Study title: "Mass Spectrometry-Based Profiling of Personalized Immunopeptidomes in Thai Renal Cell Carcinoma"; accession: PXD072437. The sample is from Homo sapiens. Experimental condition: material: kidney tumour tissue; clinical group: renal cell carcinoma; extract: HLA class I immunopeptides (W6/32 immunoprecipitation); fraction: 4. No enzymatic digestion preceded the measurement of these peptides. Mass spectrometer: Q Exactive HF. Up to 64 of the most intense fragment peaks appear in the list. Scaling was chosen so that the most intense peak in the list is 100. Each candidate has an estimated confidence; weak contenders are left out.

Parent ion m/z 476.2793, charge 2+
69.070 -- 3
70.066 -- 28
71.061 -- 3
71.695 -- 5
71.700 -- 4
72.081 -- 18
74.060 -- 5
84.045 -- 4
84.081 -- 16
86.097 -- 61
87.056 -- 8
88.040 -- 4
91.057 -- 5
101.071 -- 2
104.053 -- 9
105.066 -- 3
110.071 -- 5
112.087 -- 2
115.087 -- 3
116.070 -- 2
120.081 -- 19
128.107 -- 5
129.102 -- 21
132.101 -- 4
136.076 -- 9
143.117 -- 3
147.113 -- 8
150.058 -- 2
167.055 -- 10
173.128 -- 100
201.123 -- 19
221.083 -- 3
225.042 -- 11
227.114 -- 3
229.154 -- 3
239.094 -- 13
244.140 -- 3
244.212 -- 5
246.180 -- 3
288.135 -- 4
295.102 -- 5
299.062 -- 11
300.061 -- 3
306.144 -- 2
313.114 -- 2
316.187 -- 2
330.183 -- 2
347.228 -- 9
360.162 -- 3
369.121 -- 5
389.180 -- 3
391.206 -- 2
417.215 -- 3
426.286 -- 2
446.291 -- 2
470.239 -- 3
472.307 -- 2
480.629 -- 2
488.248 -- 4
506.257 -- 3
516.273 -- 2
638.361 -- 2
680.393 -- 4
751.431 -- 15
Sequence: SIASFVTVK
Estimated probability: 99%
Other candidates: nothing close
Theoretical neutral mass: 950.5437 Da | Explained intensity: 60% | Backbone bonds with an ion: 6 of 8 | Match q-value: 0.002 | Protein: Pogo transposable element with ZNF domain (POGZ, Q7Z3K3) | Order not fixed by the main ion series: S1-I2, S4-F5
Fragment ions: 173.13 is a2; 86.10 is imm L/I; 129.10 is y1-H2O; 201.12 is b2; 120.08 is imm F; 72.08 is imm V; 84.08 is imm K-NH3; 751.43 is y7; 347.23 is y3; 147.11 is y1; 74.06 is imm T; 680.39 is y6; 488.25 is b5-H2O; 288.14 is internal ASF-H2O; 229.15 is y2-NH3; 246.18 is y2; 506.26 is b5; 446.29 is y4; 306.14 is internal ASF